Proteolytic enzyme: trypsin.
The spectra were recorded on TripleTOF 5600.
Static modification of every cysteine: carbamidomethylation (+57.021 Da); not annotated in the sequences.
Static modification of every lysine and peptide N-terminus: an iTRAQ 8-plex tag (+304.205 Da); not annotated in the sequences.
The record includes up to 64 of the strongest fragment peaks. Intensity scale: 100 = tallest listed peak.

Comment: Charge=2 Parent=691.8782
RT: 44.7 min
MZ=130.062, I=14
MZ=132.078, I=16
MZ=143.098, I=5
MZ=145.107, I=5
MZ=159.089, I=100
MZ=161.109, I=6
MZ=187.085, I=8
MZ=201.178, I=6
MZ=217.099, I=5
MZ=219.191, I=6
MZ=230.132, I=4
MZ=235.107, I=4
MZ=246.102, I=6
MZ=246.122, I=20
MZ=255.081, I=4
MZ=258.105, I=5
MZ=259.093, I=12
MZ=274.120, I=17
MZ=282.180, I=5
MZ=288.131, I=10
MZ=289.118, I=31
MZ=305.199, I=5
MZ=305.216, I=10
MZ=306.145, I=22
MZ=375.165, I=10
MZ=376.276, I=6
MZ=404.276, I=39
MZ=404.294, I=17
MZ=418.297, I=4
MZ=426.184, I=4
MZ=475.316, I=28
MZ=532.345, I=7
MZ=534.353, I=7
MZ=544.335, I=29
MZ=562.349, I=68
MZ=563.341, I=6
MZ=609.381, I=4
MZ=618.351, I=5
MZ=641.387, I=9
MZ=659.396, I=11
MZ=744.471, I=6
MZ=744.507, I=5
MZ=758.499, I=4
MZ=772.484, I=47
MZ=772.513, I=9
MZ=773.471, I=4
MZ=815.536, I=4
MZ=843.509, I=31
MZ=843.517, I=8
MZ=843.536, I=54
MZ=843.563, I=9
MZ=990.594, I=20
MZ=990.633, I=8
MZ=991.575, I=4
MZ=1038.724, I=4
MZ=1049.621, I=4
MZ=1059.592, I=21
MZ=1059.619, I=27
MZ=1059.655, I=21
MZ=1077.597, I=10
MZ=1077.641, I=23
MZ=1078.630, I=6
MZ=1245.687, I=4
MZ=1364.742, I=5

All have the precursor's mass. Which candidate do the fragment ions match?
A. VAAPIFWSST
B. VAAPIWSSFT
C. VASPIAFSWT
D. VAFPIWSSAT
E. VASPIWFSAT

VASPIAFSWT, option C. b and y ions with a match: 2 for A, 2 for B, 9 for C, 2 for D and 5 for E.

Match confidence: secure
What each peak is:
- 306.145: y2
- 404.276: b1
- 475.316: b2
- 562.349: b3
- 659.396: b4
- 772.484: b5
- 843.517: b6
- 990.594: b7
- 1077.641: b8
- 288.131: y2-H2O
- 375.165: y3-H2O
- 544.335: b3-H2O
- 641.387: b4-H2O
- 1059.619: b8-H2O
- 1245.687: b9-H2O
- 534.353: a3
- 1049.621: a8
- 235.107: int(FS)
- 246.122: int(SW-CO)
- 274.120: int(SW)
- 282.180: int(PIA)
- 159.089: immonium W